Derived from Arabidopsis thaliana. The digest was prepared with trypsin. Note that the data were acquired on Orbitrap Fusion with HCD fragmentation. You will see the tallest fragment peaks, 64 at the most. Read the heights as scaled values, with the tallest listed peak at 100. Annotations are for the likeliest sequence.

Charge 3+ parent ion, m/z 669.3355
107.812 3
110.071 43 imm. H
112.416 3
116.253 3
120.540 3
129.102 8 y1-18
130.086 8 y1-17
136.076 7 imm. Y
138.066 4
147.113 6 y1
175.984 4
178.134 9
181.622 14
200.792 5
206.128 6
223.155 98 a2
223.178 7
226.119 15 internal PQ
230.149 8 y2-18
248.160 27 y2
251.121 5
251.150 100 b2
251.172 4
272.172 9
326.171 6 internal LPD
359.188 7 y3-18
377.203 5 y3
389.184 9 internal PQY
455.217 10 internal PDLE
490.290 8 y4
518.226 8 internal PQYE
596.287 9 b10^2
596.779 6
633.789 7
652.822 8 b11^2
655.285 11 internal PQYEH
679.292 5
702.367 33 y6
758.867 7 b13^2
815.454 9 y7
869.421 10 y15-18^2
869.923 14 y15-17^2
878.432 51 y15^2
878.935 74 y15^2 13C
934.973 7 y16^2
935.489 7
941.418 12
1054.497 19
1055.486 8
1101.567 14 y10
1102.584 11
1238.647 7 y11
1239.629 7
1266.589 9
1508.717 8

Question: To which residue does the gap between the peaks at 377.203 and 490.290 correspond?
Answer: They sit 113.087 apart, and that matches leucine or isoleucine (L/I) (residue mass 113.084).

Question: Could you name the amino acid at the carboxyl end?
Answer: K, that is, lysine.

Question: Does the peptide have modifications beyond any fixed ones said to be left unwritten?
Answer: Nope.

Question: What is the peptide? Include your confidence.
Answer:
1) HLPQYEHGTQLPDLETK: 99%

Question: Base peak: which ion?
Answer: You are looking at b2 at m/z 251.150, which corresponds to the first 2 residues (HL), charge 1+.